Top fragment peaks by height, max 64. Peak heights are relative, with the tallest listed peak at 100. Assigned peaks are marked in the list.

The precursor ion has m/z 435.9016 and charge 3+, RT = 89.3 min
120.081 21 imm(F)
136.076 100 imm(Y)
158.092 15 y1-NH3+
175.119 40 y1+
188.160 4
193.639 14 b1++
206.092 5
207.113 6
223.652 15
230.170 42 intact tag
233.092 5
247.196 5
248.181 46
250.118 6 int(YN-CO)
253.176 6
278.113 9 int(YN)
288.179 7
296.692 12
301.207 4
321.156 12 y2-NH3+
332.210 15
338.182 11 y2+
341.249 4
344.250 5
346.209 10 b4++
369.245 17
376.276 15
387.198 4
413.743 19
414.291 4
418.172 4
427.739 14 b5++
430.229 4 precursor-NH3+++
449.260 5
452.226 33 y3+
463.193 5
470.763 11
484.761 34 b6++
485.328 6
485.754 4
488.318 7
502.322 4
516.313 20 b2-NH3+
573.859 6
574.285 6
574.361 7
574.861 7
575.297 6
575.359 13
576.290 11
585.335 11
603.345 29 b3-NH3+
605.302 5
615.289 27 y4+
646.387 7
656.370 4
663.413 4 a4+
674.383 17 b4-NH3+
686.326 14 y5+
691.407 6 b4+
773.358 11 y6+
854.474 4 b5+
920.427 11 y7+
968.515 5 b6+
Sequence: [TMT6plex]-RFSAYNYR
Chance of being right: 0.99
Mods: a TMT 6/10/11-plex tag on the N-terminus
Elemental formula: C57[13C]4H89N16[15N]O15
Monoisotopic mass: 1304.6829 Da
Precursor error: +0.1 ppm
Intensity explained: 61%
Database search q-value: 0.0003
Source protein: LYR motif-containing protein 4 (LYRM4, Q9HD34)
Residues: 22-29
Neutral mass: 1304.683 Da

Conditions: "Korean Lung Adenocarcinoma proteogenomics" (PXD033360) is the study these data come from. The sample derives from Homo sapiens. The sample: material: lung tissue; clinical group: never-smoker lung adenocarcinoma without EGFR or ALK alteration; extract: tryptic peptides, high-pH reversed-phase fraction, global proteome; fraction: 10. Peptides were produced with trypsin as the protease. Run on Q Exactive, fragmented with HCD.